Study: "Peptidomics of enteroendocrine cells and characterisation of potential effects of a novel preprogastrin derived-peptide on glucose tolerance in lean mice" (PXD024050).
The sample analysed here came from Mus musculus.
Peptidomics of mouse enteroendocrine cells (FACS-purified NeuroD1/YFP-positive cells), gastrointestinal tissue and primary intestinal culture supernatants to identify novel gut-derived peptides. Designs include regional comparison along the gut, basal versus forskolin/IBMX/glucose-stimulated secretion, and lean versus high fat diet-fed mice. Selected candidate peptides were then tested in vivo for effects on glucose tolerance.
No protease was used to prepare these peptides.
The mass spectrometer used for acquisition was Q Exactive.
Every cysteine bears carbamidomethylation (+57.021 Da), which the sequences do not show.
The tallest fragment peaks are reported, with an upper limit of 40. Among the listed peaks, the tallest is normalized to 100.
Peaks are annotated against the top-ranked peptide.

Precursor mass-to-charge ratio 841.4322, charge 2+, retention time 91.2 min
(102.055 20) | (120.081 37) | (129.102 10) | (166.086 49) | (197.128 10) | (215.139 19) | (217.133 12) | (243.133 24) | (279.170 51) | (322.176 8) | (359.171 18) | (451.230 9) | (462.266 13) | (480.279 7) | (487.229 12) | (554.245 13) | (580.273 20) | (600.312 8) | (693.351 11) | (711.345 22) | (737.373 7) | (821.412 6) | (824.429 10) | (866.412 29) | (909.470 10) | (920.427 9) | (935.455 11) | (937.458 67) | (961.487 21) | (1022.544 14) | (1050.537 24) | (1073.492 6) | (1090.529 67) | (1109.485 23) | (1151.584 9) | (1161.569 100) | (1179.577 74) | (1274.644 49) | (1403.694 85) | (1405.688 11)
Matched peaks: 102.055 immonium E, 120.081 immonium F, 166.086 y1, 197.128 a2, 215.139 int LE-CO, 243.133 int LE, 279.170 y2, 322.176 b3, 359.171 int PFN, 451.230 b4-H2O, 487.229 int PFNQ, 600.312 int PFNQL, 693.351 b12-H2O^2, 711.345 b6, 737.373 int PFNQLH, 824.429 b7, 961.487 b8, 1090.529 b9, 1161.569 b10, 1274.644 b11, 1403.694 b12
Best match: [-17.0265]-QLPFNQLHEALELF, very high
Mods: cyclisation to pyroglutamate on the N-terminus; Monoisotopic mass: 1680.8512 Da; Precursor mass error: -0.8 ppm; Bond coverage: 9 of 13; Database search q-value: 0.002; Neutral mass: 1680.850 Da; Residues whose order the peaks leave open: Q1-P3, F4-Q6